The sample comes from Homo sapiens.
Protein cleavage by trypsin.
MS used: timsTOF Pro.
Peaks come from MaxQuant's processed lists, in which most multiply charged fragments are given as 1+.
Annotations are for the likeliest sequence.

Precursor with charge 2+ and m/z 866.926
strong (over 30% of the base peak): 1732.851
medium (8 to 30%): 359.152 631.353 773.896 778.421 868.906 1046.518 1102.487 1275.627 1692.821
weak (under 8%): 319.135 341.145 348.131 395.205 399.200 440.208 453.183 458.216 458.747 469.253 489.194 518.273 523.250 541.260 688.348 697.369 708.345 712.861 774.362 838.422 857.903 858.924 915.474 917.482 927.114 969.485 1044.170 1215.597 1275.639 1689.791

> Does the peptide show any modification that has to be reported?
No, nothing to report.

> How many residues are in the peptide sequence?
Number of residues: 16.

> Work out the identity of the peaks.
y5 = 518.27 | y6 +L = 631.35 | y7 +F = 778.42 | y8 +H = 915.47 | y9 +M = 1046.52 | y11 +TQ = 1275.63 | y14(2+) +ATV = 773.90 | b4 = 359.15 | b5 +V = 458.22 | b10 = 1102.49 | b11 +L = 1215.60 | b4-H2O = 341.15 | b5-H2O = 440.21 | b6-H2O = 541.26 | prec-H2O(2+) = 857.90 | prec = 1732.85

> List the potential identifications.
DAATVTQMHFLTGQGR, 0.99